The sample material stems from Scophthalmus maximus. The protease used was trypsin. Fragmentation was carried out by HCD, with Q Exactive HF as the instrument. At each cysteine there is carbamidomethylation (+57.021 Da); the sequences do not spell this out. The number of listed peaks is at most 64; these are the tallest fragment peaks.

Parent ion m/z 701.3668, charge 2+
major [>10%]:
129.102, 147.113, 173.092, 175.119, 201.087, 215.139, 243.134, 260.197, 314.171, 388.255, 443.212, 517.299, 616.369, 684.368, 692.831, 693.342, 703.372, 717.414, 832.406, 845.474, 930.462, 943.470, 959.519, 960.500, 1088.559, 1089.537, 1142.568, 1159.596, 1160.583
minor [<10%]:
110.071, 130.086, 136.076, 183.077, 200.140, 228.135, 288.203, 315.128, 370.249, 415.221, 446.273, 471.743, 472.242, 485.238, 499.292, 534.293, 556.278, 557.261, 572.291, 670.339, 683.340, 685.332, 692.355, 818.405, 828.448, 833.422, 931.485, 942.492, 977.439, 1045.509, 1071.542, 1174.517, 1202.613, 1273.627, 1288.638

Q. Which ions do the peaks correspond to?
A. y1-H2O (129.102); y1-NH3 (130.086); y1 (147.113); internal-EA-CO (173.092); internal-EA-H2O (183.077); internal-EA (201.087); a2 (215.139); b2 (243.134); y2 (260.197); b3 (314.171); internal-AEN (315.128); y3 (388.255); a4 (415.221); b4 (443.212); y8-NH3++ (471.743); y4-H2O (499.292); y4 (517.299); b5 (557.261); y5 (616.369); parent-H2O++ (692.355); y6 (717.414); y7-NH3 (828.448); y7 (845.474); y8-NH3 (942.492); y8 (959.519); y9-NH3 (1071.542); y9 (1088.559); y10-NH3 (1142.568); y10 (1159.596); y11 (1288.638)

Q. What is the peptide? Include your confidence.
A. LEAENQTVEQLK 0.99

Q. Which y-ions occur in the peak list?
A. y1, y2, y3, y4, y5, y6, y7, y8, y9, y10 and y11.

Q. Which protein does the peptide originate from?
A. Putative ribosome-binding protein 1-like (SMAX5B_016845, A0A2U9CDR0), residues 933 to 944; the same sequence is also encoded elsewhere (other genes: 1).

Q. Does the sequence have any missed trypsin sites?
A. Zero.

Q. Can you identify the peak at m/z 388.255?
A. Peak at m/z 388.255, assigned y3: the last 3 residues (QLK), charge 1+.